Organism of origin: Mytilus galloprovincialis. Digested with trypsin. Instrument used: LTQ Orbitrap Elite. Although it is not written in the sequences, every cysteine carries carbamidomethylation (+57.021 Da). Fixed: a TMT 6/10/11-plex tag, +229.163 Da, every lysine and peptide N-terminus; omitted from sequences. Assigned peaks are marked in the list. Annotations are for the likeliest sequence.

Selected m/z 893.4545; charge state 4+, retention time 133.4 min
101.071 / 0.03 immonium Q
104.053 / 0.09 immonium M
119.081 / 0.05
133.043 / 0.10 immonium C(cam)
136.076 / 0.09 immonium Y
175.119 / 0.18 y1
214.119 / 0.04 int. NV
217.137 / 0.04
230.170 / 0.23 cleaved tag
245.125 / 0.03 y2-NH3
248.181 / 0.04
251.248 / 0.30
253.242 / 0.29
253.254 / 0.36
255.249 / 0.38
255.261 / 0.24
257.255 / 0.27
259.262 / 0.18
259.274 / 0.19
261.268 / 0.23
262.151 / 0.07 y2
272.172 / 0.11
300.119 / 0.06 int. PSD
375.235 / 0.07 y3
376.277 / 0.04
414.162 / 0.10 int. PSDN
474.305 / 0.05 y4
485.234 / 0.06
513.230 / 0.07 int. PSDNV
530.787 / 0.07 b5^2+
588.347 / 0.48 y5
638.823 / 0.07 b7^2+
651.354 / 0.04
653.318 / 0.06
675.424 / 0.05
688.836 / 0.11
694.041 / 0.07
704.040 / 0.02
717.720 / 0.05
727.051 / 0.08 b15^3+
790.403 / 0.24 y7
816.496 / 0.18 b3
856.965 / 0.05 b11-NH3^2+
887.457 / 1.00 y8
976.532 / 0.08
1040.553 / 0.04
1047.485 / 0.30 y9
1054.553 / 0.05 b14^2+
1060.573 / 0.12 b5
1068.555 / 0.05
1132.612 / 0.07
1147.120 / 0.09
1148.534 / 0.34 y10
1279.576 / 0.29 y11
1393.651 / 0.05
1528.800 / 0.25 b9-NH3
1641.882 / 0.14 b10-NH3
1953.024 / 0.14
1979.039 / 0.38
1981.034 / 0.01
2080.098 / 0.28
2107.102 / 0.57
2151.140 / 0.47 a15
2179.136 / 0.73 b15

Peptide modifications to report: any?
No, there is none to report.

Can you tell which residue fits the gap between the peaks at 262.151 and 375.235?
The match is leucine or isoleucine (L/I): gap 113.084, residue mass 113.084.

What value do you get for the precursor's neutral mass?
Using (m/z − 1.00728) × 4, the mass is 3569.789 Da.

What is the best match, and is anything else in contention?
NKDEDSELRIASYQALMTCPSDNVLSR - 99%

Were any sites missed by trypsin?
The enzyme failed to cut after K2 and R9, giving a count of 2.

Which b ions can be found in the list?
b3, b5, b7, b14 and b15.